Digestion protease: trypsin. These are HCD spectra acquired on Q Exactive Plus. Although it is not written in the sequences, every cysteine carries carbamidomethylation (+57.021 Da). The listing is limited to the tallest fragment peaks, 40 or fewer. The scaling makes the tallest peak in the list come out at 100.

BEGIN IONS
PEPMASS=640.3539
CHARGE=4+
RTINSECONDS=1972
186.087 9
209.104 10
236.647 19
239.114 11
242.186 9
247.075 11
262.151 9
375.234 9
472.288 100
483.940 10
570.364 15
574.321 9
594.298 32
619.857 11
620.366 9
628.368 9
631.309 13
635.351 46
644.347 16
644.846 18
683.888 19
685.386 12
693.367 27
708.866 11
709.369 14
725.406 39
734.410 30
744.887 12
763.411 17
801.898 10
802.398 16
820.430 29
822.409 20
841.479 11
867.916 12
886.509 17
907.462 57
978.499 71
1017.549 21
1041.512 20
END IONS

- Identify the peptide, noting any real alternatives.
  IKGASIN[Deamidated]GVKPTAQTIASGQYPLSR, 98%

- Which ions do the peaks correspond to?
  * 472.288 = y4
* 978.499 = y9
* 907.462 = y8
* 635.351 = y5
* 725.406 = b15-H2O²⁺
* 734.410 = b15²⁺
* 820.430 = y7
* 683.888 = b14²⁺
* 236.647 = y4²⁺
* 763.411 = y6
* 570.364 = b6
* 685.386 = b7
* 619.857 = b13²⁺
* 841.479 = b9
* 242.186 = b2
* 375.234 = y3
* 186.087 = int(GQ)
* 262.151 = y2

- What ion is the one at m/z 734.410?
  m/z 734.410 corresponds to b15²⁺, i.e. the first 15 residues (IKGASINGVKPTAQT), charge 2+.